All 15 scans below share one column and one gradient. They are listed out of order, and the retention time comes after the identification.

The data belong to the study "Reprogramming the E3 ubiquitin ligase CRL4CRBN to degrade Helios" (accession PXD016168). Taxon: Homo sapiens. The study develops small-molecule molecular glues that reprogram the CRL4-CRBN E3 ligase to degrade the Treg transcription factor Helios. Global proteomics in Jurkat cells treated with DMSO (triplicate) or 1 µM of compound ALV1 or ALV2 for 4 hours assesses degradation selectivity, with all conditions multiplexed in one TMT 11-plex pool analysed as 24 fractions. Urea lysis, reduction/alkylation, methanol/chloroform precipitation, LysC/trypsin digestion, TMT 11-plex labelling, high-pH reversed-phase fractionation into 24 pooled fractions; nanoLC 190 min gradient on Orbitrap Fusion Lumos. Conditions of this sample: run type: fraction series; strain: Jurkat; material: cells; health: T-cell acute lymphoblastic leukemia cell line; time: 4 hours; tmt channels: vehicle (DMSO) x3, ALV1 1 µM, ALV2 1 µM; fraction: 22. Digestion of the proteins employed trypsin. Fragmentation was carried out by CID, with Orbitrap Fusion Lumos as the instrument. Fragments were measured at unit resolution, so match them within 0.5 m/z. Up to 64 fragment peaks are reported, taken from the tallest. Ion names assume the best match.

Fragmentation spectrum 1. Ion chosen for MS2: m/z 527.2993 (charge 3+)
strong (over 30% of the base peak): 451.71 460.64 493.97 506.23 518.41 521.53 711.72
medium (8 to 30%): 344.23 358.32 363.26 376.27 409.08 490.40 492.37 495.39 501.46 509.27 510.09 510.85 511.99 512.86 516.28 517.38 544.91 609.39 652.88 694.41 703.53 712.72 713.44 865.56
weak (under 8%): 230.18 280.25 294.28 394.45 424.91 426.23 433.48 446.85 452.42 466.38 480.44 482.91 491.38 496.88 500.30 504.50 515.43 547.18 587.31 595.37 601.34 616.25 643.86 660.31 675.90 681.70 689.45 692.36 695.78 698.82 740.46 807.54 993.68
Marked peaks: 294.28 (b(1)++), 358.32 (b(2)++), 363.26 (y(3)), 433.48 (y(7)++), 480.44 (b(4)++), 492.37 (y(4)), 521.53 (prec-H2O+++), 544.91 (b(5)++), 587.31 (b(1)), 609.39 (b(6)++), 652.88 (b(7)++), 694.41 (b(8)-H2O++), 703.53 (b(8)++), 865.56 (y(7))
Proposed peptides: {"(tmt)-K(tmt)QPFEESTR": "98%"}
Elution time: 22.8 minutes

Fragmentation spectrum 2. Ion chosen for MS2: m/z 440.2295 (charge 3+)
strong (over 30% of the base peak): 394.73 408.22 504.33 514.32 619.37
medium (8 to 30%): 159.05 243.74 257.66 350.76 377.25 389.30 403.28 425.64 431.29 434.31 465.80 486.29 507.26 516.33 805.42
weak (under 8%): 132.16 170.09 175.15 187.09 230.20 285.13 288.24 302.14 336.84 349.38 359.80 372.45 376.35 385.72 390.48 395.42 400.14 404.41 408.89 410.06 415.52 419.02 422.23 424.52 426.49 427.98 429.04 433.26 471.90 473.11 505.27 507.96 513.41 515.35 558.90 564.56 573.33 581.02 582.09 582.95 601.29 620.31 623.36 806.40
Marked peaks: 159.05 (immonium W), 175.15 (y(1)), 243.74 (y(4)-H2O++), 257.66 (b(2)++), 288.24 (y(2)), 350.76 (b(3)++), 377.25 (b(1)), 389.30 (y(3)), 390.48 (y(3) isotope), 403.28 (y(6)++), 408.22 (b(4)++), 434.31 (prec-H2O+++), 465.80 (b(5)++), 471.90 (y(7)++), 486.29 (a(2) or y(4)-H2O), 504.33 (y(4)), 505.27 (y(4) isotope), 507.26 (b(6)-H2O++), 514.32 (b(2)), 515.35 (b(2) isotope), 516.33 (b(6)++), 601.29 (y(5)-H2O), 619.37 (y(5)), 620.31 (y(5) isotope), 805.42 (y(6)), 806.40 (y(6) isotope)
Proposed peptides: {"(tmt)-FHWDDTIR": "99%"}
Elution time: 73.3 minutes

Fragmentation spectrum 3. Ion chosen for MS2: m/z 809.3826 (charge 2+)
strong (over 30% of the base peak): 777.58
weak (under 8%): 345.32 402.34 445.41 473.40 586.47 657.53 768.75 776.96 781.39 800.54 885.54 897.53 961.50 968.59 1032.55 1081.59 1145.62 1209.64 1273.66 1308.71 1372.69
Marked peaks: 345.32 (b(1)), 402.34 (b(2)), 445.41 (a(3)), 473.40 (b(3)), 586.47 (y(5)), 657.53 (b(5)), 800.54 (prec-H2O++), 885.54 (b(7)), 961.50 (y(8)), 1032.55 (b(8)), 1145.62 (y(10)), 1273.66 (y(12)), 1372.69 (b(11))
Proposed peptides: {"(tmt)-DGAPSPMM(ox)PNEAR": "85%", "(tmt)-DGAPSPM(ox)MPNEAR": "10%"}
These differ only in where the modification sits.
Elution time: 23.3 minutes

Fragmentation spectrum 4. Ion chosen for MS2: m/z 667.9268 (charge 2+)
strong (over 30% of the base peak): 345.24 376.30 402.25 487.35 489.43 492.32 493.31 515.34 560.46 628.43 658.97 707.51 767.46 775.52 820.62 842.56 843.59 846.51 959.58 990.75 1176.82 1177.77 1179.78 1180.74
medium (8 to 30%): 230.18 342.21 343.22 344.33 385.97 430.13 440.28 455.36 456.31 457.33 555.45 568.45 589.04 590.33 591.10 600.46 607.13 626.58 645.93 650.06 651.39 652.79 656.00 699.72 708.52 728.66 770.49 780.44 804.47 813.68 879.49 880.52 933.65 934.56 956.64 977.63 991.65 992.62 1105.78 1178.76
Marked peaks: 345.24 (b(1)), 376.30 (y(1)), 402.25 (b(2)), 487.35 (a(3)), 489.43 (y(2)), 515.34 (b(3)), 560.46 (y(3)), 600.46 (a(4)), 628.43 (b(4)), 658.97 (prec-H2O++), 707.51 (y(4)), 708.52 (y(4) isotope), 775.52 (b(5)), 820.62 (y(5)), 846.51 (b(6)), 933.65 (y(6)), 934.56 (y(6) isotope), 959.58 (b(7)), 990.75 (y(7)), 991.65 (y(7) isotope)
Proposed peptides: {"(tmt)-DGIIFALK(tmt)": "99%"}
Elution time: 166.2 minutes

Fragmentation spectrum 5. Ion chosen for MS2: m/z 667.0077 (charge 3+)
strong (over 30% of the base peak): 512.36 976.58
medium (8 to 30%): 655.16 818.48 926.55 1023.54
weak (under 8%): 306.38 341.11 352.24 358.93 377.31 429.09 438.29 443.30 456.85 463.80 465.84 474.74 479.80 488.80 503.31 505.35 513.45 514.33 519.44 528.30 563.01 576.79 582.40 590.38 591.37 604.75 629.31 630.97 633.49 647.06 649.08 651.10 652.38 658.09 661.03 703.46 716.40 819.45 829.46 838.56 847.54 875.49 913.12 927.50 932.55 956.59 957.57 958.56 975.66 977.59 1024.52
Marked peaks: 443.30 (y(3)), 463.80 (y(7)++), 479.80 (b(7)-H2O++), 488.80 (b(7)++), 512.36 (y(8)++), 528.30 (b(8)-H2O++), 582.40 (y(10)-H2O++), 590.38 (b(3)), 649.08 (y(11)++), 703.46 (b(4)), 716.40 (y(5)), 818.48 (b(5)), 819.45 (b(5) isotope), 829.46 (y(6)), 875.49 (b(6)), 926.55 (y(7)), 927.50 (y(7) isotope), 958.56 (b(7)-H2O), 976.58 (b(7)), 977.59 (b(7) isotope), 1023.54 (y(8)), 1024.52 (y(8) isotope)
Proposed peptides: {"(tmt)-LSC(cam)LDGTPPLSWHMR": "99%"}
Elution time: 142.7 minutes

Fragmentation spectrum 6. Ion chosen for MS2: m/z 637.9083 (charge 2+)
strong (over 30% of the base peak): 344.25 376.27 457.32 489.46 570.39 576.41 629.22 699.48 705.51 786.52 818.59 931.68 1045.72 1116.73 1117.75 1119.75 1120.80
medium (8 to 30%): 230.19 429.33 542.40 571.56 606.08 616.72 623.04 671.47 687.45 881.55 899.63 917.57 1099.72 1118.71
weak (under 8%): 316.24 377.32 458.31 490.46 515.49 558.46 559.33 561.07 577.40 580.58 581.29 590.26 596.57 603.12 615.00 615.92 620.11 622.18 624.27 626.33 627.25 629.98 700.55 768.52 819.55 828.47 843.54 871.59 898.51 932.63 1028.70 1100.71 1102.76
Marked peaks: 316.24 (a(1)), 344.25 (b(1)), 376.27 (y(1)), 377.32 (y(1) isotope), 429.33 (a(2)), 457.32 (b(2)), 458.31 (b(2) isotope), 489.46 (y(2)), 490.46 (y(2) isotope), 542.40 (a(3)), 558.46 (y(3)-H2O), 559.33 (y(3)-NH3), 570.39 (b(3)), 571.56 (b(3) isotope), 576.41 (y(3)), 577.40 (y(3) isotope), 629.22 (prec-H2O++), 671.47 (a(4)), 687.45 (y(4)-H2O), 699.48 (b(4)), 700.55 (b(4) isotope), 705.51 (y(4)), 768.52 (b(5)-H2O), 786.52 (b(5)), 818.59 (y(5)), 819.55 (y(5) isotope), 871.59 (a(6)), 881.55 (b(6)-H2O), 899.63 (b(6)), 931.68 (y(6)), 932.63 (y(6) isotope)
Proposed peptides: {"(tmt)-NLLESLK(tmt)": "99%"}
Elution time: 127.7 minutes

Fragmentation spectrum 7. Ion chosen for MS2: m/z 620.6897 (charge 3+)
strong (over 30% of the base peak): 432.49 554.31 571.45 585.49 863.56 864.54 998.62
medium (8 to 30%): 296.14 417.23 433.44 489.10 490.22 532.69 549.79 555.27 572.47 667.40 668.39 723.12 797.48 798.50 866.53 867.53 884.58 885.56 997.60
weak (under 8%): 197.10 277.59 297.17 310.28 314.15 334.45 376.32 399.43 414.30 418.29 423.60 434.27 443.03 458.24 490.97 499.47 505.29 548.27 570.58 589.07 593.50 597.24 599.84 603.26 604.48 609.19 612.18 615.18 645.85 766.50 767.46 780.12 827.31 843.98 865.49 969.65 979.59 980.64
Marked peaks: 417.23 (y(3)), 432.49 (y(7)++), 458.24 (b(2)), 489.10 (y(8)++), 490.22 (b(7)-H2O++), 499.47 (b(7)++), 532.69 (y(9)++), 554.31 (y(4)), 555.27 (y(4) isotope), 571.45 (b(3)), 572.47 (b(3) isotope), 667.40 (y(5)), 766.50 (y(6)), 797.48 (b(5)), 863.56 (y(7)), 866.53 (b(6)-H2O), 884.58 (b(6)), 979.59 (b(7)-H2O), 997.60 (b(7))
Proposed peptides: {"(tmt)-EVLPESLPVLHNQR": "99%"}
Elution time: 102.9 minutes

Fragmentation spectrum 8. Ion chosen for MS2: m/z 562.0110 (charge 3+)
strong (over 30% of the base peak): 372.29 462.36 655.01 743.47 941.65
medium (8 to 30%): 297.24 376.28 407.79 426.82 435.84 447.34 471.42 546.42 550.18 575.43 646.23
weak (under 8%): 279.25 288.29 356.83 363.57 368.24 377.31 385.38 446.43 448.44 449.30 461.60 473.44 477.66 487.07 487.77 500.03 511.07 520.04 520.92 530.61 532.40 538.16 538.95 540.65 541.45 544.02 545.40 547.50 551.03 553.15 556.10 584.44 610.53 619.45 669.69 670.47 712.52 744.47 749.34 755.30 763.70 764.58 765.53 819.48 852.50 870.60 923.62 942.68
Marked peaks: 372.29 (y(5)++), 376.28 (y(1)), 377.31 (y(1) isotope), 407.79 (y(6)++), 426.82 (b(6)-H2O++), 435.84 (b(6)++), 447.34 (y(2)), 448.44 (y(2) isotope), 462.36 (b(7)-H2O++), 471.42 (b(7)++), 520.04 (b(8)++), 546.42 (b(9)-H2O++), 575.43 (y(3)), 584.44 (b(3)), 619.45 (b(10)++), 655.01 (b(11)++), 712.52 (b(4)), 743.47 (y(5)), 744.47 (y(5) isotope), 852.50 (b(6)-H2O), 870.60 (b(6)), 923.62 (b(7)-H2O), 941.65 (b(7)), 942.68 (b(7) isotope)
Proposed peptides: {"(tmt)-LLQQGTAPAQAK(tmt)": "99%"}
Elution time: 60.8 minutes

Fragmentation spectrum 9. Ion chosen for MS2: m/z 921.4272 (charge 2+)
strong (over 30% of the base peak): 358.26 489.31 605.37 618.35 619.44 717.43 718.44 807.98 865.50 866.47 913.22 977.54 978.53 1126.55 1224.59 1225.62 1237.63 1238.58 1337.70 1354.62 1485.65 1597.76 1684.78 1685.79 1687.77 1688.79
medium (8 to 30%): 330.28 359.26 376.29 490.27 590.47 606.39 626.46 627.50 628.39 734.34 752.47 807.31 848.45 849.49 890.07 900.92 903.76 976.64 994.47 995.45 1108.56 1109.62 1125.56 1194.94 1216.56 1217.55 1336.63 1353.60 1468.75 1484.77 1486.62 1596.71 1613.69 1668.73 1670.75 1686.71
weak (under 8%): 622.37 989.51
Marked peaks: 330.28 (a(1)), 358.26 (b(1)), 359.26 (b(1) isotope), 489.31 (b(2)), 490.27 (b(2) isotope), 590.47 (a(3)), 605.37 (y(5)), 606.39 (y(5) isotope), 618.35 (b(3)), 717.43 (b(4)), 734.34 (y(6)), 848.45 (b(5)), 865.50 (y(7)), 977.54 (b(6)), 994.47 (y(8)), 1108.56 (b(7)), 1125.56 (y(9)), 1224.59 (y(10)), 1237.63 (b(8)), 1336.63 (b(9)), 1353.60 (y(11)), 1484.77 (y(12)), 1596.71 (b(11))
Proposed peptides: {"(tmt)-QMEVMEMEVMEAR": "99%"}
Elution time: 142.3 minutes

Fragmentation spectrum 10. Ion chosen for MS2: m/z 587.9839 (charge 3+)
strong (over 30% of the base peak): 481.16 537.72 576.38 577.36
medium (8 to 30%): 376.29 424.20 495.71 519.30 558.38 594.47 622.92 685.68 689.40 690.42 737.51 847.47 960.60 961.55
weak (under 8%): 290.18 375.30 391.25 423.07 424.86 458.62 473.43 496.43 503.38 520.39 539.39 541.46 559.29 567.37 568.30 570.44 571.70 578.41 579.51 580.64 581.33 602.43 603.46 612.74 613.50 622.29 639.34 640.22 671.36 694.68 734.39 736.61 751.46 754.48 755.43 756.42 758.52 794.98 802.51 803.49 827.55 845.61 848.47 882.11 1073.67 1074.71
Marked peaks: 290.18 (y(2)), 391.25 (y(3)), 424.20 (b(5)++), 481.16 (b(6)++), 519.30 (y(4)), 520.39 (y(4) isotope), 537.72 (b(7)++), 558.38 (y(5)-H2O), 576.38 (y(5)), 577.36 (y(5) isotope), 689.40 (y(6)), 734.39 (b(4)), 802.51 (y(7)), 847.47 (b(5)), 960.60 (b(6)), 1073.67 (b(7))
Proposed peptides: {"(tmt)-C(cam)TDQLLLLGQTDR": "99%"}
Elution time: 117.5 minutes

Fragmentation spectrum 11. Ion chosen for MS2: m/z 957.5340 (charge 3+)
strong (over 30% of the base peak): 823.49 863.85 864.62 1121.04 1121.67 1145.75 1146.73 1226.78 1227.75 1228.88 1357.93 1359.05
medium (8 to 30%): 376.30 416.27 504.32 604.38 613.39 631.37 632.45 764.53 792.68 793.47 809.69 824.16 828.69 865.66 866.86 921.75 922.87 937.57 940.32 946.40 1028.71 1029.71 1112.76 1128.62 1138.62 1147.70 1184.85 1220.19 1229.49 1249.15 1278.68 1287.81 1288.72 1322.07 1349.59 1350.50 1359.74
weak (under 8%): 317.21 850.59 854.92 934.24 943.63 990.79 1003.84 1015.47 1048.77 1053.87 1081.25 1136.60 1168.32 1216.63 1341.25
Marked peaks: 317.21 (b(1)), 376.30 (y(1)), 416.27 (b(2)), 504.32 (y(2)), 613.39 (b(4)-H2O), 631.37 (b(4)), 632.45 (b(4) isotope), 764.53 (y(4)), 792.68 (y(9)++), 863.85 (y(11)++), 1003.84 (b(15)++), 1028.71 (y(6) or y(14)++), 1121.04 (y(16)++), 1128.62 (b(9)-NH3), 1145.75 (b(9)), 1184.85 (y(17)++), 1216.63 (b(10)), 1226.78 (y(8)), 1287.81 (b(11))
Proposed peptides: {"(tmt)-SVSQPSNTDAAK(tmt)PTYTFLQK(tmt)": "99%"}
Elution time: 109.3 minutes

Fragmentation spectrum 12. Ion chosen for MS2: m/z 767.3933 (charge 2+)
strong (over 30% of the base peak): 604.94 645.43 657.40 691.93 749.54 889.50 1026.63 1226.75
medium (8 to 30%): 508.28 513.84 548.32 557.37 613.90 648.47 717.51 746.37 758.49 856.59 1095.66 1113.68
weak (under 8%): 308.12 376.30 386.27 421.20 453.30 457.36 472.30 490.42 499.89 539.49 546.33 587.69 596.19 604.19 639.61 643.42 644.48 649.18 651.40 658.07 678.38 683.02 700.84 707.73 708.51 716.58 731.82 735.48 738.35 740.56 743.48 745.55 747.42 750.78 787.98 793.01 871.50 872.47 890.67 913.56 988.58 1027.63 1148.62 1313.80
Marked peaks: 308.12 (y(3)), 386.27 (b(2)), 421.20 (y(4)), 508.28 (y(5)), 546.33 (b(3)), 645.43 (b(4)), 678.38 (y(7)), 758.49 (prec-H2O++), 856.59 (b(6)), 871.50 (y(9)-H2O), 872.47 (y(9)-NH3), 889.50 (y(9)), 890.67 (y(9) isotope), 913.56 (b(7)), 988.58 (y(10)), 1026.63 (b(8)), 1027.63 (b(8) isotope), 1095.66 (b(9)-H2O), 1113.68 (b(9)), 1148.62 (y(11)), 1226.75 (b(10)), 1313.80 (b(11))
Proposed peptides: {"(tmt)-GVC(cam)VPNGLSLSSD": "99%"}
Elution time: 128.3 minutes

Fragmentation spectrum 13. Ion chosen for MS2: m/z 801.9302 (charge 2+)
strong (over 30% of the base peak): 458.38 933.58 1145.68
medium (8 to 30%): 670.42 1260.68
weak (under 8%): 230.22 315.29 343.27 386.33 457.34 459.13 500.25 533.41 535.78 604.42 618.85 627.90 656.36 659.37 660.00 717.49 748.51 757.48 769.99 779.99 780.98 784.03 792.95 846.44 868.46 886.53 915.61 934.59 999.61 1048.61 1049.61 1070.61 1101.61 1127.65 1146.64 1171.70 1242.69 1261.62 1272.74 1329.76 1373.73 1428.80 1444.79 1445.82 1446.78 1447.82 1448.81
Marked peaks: 315.29 (a(1)), 343.27 (b(1)), 458.38 (b(2)), 533.41 (y(5)), 604.42 (y(6)), 670.42 (b(4)), 717.49 (y(7)), 757.48 (b(5)), 792.95 (prec-H2O++), 868.46 (b(6)-H2O), 886.53 (b(6)), 933.58 (y(9)), 934.59 (y(9) isotope), 999.61 (b(7)), 1070.61 (b(8)), 1127.65 (y(11)-H2O), 1145.68 (y(11)), 1146.64 (y(11) isotope), 1171.70 (b(9)), 1242.69 (y(12)-H2O), 1260.68 (y(12)), 1261.62 (y(12) isotope), 1272.74 (b(10)), 1329.76 (b(11)), 1428.80 (b(12))
Proposed peptides: {"(tmt)-LDPDSEIATTGVR": "99%"}
Elution time: 73.4 minutes

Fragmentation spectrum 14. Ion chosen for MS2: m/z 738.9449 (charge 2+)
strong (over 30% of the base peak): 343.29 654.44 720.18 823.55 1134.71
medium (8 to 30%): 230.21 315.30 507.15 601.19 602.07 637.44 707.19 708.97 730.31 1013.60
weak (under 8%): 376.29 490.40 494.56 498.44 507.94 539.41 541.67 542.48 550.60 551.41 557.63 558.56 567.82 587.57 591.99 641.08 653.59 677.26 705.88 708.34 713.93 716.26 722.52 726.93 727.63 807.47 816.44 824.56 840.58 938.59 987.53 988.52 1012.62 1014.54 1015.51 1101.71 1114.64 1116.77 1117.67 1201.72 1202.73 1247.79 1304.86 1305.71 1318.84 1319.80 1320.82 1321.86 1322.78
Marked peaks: 315.30 (a(1)), 343.29 (b(1)), 376.29 (y(1)), 490.40 (y(2)), 539.41 (b(3)), 637.44 (y(3)), 654.44 (b(4)), 730.31 (prec-H2O++), 823.55 (y(5)), 824.56 (y(5) isotope), 840.58 (b(6)), 938.59 (y(6)), 987.53 (b(7)), 988.52 (b(7) isotope), 1101.71 (b(8)), 1116.77 (y(8)-H2O), 1134.71 (y(8))
Proposed peptides: {"(tmt)-LPVDSVFNK(tmt)": "99%"}
Elution time: 142.4 minutes

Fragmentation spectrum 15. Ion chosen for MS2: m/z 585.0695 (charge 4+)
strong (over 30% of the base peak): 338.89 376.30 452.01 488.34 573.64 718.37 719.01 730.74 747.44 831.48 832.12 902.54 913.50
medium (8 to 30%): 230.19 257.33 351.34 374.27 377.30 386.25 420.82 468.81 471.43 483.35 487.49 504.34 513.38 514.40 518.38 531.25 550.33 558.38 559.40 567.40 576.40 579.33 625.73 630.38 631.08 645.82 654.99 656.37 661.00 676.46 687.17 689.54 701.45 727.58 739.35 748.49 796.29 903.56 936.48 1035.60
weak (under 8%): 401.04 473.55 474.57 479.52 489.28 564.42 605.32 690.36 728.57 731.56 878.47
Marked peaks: 257.33 (y(2)++), 338.89 (y(3)++), 376.30 (y(1)), 377.30 (y(1) isotope), 452.01 (y(5)++), 483.35 (b(6)++), 488.34 (b(2)), 489.28 (b(2) isotope), 513.38 (y(2)), 514.40 (y(2) isotope), 630.38 (y(6)++), 676.46 (y(3)), 687.17 (y(7)++), 718.37 (b(8)++), 730.74 (y(8)++), 747.44 (b(4)), 748.49 (b(4) isotope), 796.29 (y(9)++), 831.48 (b(10)++), 878.47 (b(5)), 902.54 (y(5)), 903.56 (y(5) isotope)
Proposed peptides: {"(tmt)-EEVC(cam)MSLK(tmt)PEYHK(tmt)": "99%"}
Elution time: 73.4 minutes